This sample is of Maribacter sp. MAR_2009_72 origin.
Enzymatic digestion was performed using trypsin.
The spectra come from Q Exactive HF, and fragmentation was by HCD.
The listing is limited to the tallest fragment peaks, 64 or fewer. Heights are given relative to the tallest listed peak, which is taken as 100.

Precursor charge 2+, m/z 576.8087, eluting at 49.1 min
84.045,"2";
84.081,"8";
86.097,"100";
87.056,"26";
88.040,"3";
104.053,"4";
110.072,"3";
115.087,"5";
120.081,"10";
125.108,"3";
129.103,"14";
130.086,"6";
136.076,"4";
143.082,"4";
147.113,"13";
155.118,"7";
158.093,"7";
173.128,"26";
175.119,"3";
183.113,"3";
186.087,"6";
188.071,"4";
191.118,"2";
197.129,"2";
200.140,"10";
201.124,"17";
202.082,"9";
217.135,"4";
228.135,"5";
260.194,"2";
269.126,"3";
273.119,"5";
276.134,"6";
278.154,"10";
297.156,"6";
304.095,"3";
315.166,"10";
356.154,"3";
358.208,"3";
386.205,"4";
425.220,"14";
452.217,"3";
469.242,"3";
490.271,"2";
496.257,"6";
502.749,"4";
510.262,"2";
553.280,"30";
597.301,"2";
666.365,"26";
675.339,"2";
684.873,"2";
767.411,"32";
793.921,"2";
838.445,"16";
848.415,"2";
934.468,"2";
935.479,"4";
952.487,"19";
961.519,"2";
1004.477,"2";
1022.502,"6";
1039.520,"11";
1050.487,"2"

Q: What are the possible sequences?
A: LSNATLGAFMK
Reliability: firm

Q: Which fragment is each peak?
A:
m/z 84.08: imm K-NH3
m/z 86.10: imm L/I
m/z 87.06: imm N
m/z 104.05: imm M
m/z 120.08: imm F
m/z 129.10: y1-H2O+
m/z 130.09: y1-NH3+
m/z 147.11: y1+
m/z 158.09: int(NA-CO)
m/z 173.13: a2+
m/z 183.11: b2-H2O+
m/z 186.09: int(NA)
m/z 201.12: b2+
m/z 202.08: int(SN)
m/z 273.12: int(SNA)
m/z 276.13: int(GAF)
m/z 278.15: y2+
m/z 297.16: b3-H2O+
m/z 315.17: b3+
m/z 358.21: a4+
m/z 386.21: b4+
m/z 425.22: y3+
m/z 469.24: b5-H2O+
m/z 496.26: y4+
m/z 553.28: y5+
m/z 666.37: y6+
m/z 767.41: y7+
m/z 838.45: y8+
m/z 934.47: y9-H2O+
m/z 935.48: y9-NH3+
m/z 952.49: y9+
m/z 1022.50: y10-NH3+
m/z 1039.52: y10+

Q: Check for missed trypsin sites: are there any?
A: None.